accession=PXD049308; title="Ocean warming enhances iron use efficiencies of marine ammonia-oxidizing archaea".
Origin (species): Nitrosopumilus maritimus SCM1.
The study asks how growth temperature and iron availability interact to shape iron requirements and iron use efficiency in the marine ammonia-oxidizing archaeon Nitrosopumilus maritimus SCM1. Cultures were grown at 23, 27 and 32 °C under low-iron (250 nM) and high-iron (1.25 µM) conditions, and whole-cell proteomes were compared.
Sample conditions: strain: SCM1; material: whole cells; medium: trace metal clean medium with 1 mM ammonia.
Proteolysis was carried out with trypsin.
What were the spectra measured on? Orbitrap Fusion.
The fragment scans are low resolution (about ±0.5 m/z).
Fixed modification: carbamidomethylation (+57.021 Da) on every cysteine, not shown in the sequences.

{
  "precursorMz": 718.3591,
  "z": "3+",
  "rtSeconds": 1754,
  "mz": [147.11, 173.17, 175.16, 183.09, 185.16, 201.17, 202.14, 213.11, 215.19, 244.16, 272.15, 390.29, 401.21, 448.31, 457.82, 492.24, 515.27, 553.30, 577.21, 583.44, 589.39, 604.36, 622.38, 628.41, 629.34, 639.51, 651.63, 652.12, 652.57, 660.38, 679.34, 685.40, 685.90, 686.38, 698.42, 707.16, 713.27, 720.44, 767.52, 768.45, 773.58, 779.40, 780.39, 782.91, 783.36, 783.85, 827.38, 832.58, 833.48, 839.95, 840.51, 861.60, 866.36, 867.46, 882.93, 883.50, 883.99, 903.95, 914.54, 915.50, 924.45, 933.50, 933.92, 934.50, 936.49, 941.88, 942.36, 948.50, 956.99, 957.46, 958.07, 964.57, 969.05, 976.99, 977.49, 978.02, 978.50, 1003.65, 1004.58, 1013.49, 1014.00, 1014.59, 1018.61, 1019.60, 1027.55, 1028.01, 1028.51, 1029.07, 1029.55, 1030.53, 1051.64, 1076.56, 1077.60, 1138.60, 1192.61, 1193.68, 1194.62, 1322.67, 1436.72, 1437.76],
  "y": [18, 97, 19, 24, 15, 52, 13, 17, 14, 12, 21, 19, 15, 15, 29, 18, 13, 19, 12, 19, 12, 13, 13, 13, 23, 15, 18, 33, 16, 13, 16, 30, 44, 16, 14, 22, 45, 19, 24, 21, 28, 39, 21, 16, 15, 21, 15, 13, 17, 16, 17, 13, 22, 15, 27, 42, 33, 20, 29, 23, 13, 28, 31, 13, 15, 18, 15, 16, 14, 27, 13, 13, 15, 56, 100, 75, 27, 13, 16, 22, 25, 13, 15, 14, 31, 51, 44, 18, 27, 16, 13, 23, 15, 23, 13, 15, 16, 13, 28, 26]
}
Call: VTSTSIKDEYDFYRPFGK (very high, 99%)
Formula: C99H145N23O31
Precursor error: +3.6 ppm
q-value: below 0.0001
Protein: Hydroxymethylglutaryl-CoA synthase (Nmar_0828, A9A5L3)
Protein's organism: Nitrosopumilus maritimus
Residues whose order the peaks leave open: S5-I6, Y10-D11, P15-G17
Matched peaks:
- 173.17: a2
- 976.99: y16++
- 201.17: b2
- 652.12: y16+++
- 933.92: y15++
- 1027.55: y17++
- 914.54: y7
- 1436.72: y11
- 882.93: y14++
- 1437.76: y11 M+1
- 767.52: y6
- 183.09: b2-H2O
- 147.11: y1
- 782.91: y12++
- 448.31: y4
- 604.36: y5
- 832.58: b8
- 1192.61: y9
- 589.39: b6